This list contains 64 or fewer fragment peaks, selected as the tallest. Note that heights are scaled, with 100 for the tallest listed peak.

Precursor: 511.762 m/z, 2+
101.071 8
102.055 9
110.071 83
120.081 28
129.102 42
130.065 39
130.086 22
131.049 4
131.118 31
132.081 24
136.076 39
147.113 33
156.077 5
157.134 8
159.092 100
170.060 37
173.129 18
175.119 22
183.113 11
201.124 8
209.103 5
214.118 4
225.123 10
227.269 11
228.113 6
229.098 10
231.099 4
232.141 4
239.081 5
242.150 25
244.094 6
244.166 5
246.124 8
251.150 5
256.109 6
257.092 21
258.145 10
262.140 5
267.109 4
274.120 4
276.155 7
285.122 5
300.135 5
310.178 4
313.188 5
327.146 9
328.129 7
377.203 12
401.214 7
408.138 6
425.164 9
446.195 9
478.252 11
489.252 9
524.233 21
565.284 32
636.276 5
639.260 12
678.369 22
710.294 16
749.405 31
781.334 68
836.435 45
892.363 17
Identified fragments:
| m/z | ion |
|---|---|
| 159.092 | immonium W |
| 836.435 | y8 |
| 129.102 | y1-H2O |
| 147.113 | y1 |
| 565.284 | y5 |
| 749.405 | y7 |
| 130.086 | y1-NH3 |
| 678.369 | y6 |
| 377.203 | y3 |
| 478.252 | y4 |
| 258.145 | y2-H2O |
| 327.146 | b3-H2O |
| 102.055 | immonium E |
| 246.124 | a2 |
| 276.155 | y2 |
| 256.109 | b2-H2O |
| 274.120 | b2 |
Interpretation: WSALSTTEK
Assignment confidence: confident
Modified residues: none | Formula: C45H71N11O16 | Calculated monoisotopic mass: 1021.5080 Da | Share of listed intensity explained: 36% | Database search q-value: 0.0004 | Termini: one end was not made by the enzyme | Residues the ladder does not order: none

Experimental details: Peptides were produced with trypsin as the protease. Fragmented by HCD.